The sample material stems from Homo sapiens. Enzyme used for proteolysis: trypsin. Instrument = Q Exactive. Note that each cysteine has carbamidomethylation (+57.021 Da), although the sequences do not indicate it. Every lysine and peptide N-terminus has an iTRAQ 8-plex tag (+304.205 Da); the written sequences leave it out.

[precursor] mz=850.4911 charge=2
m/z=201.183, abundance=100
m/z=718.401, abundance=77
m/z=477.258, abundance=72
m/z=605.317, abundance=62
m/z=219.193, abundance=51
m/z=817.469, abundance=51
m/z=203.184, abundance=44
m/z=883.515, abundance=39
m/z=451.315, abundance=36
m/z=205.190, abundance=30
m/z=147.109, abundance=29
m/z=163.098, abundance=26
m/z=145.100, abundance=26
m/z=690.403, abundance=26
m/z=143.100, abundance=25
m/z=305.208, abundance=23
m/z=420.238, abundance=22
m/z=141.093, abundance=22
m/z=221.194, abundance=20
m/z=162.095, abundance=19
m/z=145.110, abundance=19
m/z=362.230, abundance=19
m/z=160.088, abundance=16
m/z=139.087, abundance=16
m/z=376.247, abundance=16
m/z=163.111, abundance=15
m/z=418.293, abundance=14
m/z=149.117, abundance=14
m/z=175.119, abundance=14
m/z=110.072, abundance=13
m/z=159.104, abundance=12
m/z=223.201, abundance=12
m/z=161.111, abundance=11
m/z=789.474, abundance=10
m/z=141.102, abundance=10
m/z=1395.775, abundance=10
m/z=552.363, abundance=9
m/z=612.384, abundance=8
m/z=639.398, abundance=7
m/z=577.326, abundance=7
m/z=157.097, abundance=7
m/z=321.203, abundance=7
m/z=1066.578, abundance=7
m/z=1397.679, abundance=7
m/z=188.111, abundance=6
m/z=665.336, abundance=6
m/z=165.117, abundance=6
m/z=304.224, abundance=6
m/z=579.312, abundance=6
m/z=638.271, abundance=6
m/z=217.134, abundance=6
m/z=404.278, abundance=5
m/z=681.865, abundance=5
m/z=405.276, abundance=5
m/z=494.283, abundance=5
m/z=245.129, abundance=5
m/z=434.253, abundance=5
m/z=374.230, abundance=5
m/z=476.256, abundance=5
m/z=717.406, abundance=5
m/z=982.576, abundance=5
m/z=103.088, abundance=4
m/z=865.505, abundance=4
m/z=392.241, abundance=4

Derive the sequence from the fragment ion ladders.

The precursor appears at m/z 850.4911 with charge 2+; its neutral mass is 1698.968 Da.

y ladder, read from the C-terminal end, beginning with water plus a proton (19.018):
y1 451.315: +432.297 = K(+304.21)
y2 552.363: +101.048 = T
y3 639.398: +87.035 = S
y5 883.515: +244.117 = a gap, perhaps F + P, or L/I + M
y6 982.576: +99.061 = V
Step from the final y ion to the whole peptide (MH+): 717.40 = an open gap

Starting from a proton (1.007), the b series reads from the N-terminus:
b1 362.230: +361.223 = G with the terminal +304.21
b2 477.258: +115.028 = D
b3 605.317: +128.059 = Q
b4 718.401: +113.084 = L/I
b5 817.469: +99.068 = V

That gives GDQLV[244.117 Da]STK; these steps do not settle the rest. Each L may be isoleucine.

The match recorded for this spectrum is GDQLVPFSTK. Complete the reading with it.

The gap of 244.117 is PF, calculated 244.121.
Calculated mass 1698.977 Da; observed 1698.968 Da.

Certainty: 99%
What each peak is:
  305.208 cleaved tag
  362.230 b1
  451.315 y1
  477.258 b2
  552.363 y2
  577.326 a3
  605.317 b3
  639.398 y3
  690.403 a4
  718.401 b4
  789.474 a5
  817.469 b5
  865.505 y5-H2O
  883.515 y5
  982.576 y6